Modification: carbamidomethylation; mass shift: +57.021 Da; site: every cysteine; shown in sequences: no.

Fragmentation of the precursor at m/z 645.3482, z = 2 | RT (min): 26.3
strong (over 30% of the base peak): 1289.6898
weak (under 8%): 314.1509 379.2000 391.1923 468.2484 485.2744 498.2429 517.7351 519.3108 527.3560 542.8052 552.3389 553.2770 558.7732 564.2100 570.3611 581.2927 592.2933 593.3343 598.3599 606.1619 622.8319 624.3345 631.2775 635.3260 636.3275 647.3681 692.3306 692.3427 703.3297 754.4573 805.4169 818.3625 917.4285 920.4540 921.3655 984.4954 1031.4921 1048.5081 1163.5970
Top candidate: KIQDLGVEMTR - 0.99
Monoisotopic mass: 1288.6809 Da
Species: Caulobacter vibrioides
Precursor neutral mass: 1288.682 Da
Residues whose order the peaks leave open: E8-R11
Identified fragments: y5 635.3260, y6 692.3427, y7 805.4169, y8 920.4540, y9 1048.5081, y10(2+) 581.2927, b4 485.2744, b5 598.3599, b7 754.4573, y9-NH3 1031.4921, b4-NH3 468.2484, a5 570.3611, precursor 1289.6898

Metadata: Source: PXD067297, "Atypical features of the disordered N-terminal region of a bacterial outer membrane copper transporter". Biological source: Caulobacter vibrioides NA1000. Recorded for this sample: strain: NA1000; medium: PYE. Protease used: trypsin. Data were collected on timsTOF Pro.